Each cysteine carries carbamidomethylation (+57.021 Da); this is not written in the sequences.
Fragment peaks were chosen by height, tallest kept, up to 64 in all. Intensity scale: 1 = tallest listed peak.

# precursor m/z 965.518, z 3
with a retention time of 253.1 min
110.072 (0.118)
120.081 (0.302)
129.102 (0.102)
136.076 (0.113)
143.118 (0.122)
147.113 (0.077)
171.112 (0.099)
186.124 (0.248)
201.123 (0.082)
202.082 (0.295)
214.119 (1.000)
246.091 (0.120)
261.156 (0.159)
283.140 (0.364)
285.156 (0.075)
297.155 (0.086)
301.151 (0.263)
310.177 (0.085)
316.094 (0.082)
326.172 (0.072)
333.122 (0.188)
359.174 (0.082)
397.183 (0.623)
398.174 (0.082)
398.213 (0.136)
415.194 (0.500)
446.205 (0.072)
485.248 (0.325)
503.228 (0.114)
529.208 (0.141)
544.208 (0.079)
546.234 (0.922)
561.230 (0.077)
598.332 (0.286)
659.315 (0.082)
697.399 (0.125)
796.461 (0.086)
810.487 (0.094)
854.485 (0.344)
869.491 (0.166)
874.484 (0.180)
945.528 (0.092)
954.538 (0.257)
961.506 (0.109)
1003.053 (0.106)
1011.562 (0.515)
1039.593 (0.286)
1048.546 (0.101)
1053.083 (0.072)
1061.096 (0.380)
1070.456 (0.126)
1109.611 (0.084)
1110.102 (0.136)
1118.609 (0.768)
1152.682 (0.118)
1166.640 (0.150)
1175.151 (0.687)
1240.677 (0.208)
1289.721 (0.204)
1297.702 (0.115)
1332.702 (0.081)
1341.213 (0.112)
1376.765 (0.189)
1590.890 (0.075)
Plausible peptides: {"[+43.0058]-GISNMLDVNGLFTLSHITQLVLSHNK": 0.99}
Mods: carbamylation on the N-terminus
Molecular formula: C127H208N36O39S
Bond coverage: 21 of 25
Protein's organism: Homo sapiens
Assigned peaks: 110.07: imm(H); 120.08: imm(F); 129.10: y1-H2O; 143.12: internal-GL-CO; 147.11: y1; 171.11: internal-GL; 186.12: a2; 201.12: internal-IS; 202.08: internal-SN; 214.12: b2; 246.09: internal-NM; 261.16: y2; 283.14: b3-H2O; 285.16: internal-NGL; 301.15: b3; 333.12: internal-SNM; 359.17: internal-NML; 397.18: b4-H2O; 398.21: y3; 415.19: b4; 446.21: internal-ISNM; 485.25: y4; 529.21: b5-NH3; 546.23: b5; 598.33: y5; 659.32: b6; 697.40: y6; 810.49: y7; 869.49: y15 2+; 945.53: y17-H2O 2+; 954.54: y17 2+; 1003.05: y18-NH3 2+; 1011.56: y18 2+; 1039.59: y9; 1061.10: y19 2+; 1109.61: y20-H2O 2+; 1110.10: y20-NH3 2+; 1118.61: y20 2+; 1152.68: y10; 1166.64: y21-NH3 2+; 1175.15: y21 2+; 1240.68: y22 2+; 1289.72: y11; 1297.70: y23 2+; 1332.70: y24-NH3 2+; 1341.21: y24 2+; 1376.77: y12; 1590.89: y14

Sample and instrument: The sample under study is from Homo sapiens. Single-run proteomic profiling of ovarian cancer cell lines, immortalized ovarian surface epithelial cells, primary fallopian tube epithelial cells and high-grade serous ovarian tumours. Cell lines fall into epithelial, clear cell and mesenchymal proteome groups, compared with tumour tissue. Sample conditions: material: cell line; strain: KURAMOCHI. Proteins were digested with trypsin. The fragmentation method was HCD.